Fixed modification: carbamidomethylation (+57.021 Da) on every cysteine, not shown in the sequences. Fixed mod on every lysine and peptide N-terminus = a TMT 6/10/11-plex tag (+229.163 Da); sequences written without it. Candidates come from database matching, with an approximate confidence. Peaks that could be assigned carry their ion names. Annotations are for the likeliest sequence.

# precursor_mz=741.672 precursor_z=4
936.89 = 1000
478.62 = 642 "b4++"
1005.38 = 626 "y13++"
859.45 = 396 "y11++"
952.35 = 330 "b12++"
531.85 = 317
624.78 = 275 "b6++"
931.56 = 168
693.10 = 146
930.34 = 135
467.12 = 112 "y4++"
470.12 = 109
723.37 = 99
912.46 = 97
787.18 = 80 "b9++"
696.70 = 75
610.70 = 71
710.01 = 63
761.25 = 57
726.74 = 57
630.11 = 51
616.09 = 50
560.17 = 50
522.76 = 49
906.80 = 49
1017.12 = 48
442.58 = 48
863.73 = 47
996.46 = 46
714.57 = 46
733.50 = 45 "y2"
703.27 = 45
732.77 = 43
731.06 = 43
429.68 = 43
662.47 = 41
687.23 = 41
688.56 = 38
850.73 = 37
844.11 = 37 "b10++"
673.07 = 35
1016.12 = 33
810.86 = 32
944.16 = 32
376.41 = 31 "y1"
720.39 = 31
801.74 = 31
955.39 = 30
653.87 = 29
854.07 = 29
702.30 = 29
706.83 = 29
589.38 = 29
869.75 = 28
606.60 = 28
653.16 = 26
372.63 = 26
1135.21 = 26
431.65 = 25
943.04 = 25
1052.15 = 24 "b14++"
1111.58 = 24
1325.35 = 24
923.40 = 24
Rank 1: RKPDYEPVENTDEAQKK
Est. probability: 99%
Modified residues: only the fixed ones; Chemical formula: C119[13C]16H219N29[15N]4O40; Calculated monoisotopic mass: 2962.6535 Da; Backbone bonds with an ion: 9 of 16; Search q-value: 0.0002; Source protein: ADP-ribosylation factor GTPase-activating protein 3 (ARFGAP3, Q9NP61); Measured neutral mass: 2962.659 Da

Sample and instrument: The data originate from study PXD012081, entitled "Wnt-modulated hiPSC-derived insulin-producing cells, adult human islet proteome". The sample was taken from Homo sapiens. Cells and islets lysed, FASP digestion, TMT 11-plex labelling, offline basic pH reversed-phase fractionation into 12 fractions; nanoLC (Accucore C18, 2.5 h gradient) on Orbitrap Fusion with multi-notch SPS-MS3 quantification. The sample: run type: fraction series; material: hiPSC-derived pancreatic endocrine cells and adult pancreatic islets (mixed in TMT pool); extract: basic pH reversed-phase peptide fraction. The digesting enzyme was trypsin. MS/MS on Orbitrap Fusion, fragmentation by CID. Low-resolution MS/MS; allow 0.5 m/z on fragment masses.